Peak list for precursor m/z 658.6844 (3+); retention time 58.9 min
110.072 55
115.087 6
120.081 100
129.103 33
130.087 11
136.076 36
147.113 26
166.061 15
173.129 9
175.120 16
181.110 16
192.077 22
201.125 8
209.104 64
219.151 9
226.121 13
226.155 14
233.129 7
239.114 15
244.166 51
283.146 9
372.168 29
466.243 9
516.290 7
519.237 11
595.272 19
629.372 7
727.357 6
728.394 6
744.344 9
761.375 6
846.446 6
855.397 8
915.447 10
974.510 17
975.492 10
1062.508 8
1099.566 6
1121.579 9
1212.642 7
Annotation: y1 = 147.113 | y2 = 244.166 | b2 = 209.104 | b3 = 372.168 | b4 = 519.237 | b6 = 744.344 | y1-H2O = 129.103 | y1-NH3 = 130.087 | y2-H2O = 226.155 | b12-NH3 2+ = 727.357 | a2 = 181.110 | PQ internal = 226.121 | imm. H = 110.072 | imm. F = 120.081 | imm. Y = 136.076
Peptide call: AHYFPQILDHFTFLPK (90%)
Modified residues: none; Monoisotopic mass: 1973.0200 Da; Share of listed intensity explained: 65%; Bonds covered: 6 of 15; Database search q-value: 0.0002; Precursor neutral mass: 1973.031 Da; Stretches of unproven order: A1-H2, P5-Q6, I7-L14

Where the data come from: Proteins were proteolysed with trypsin. Tandem mass spectra were obtained by HCD.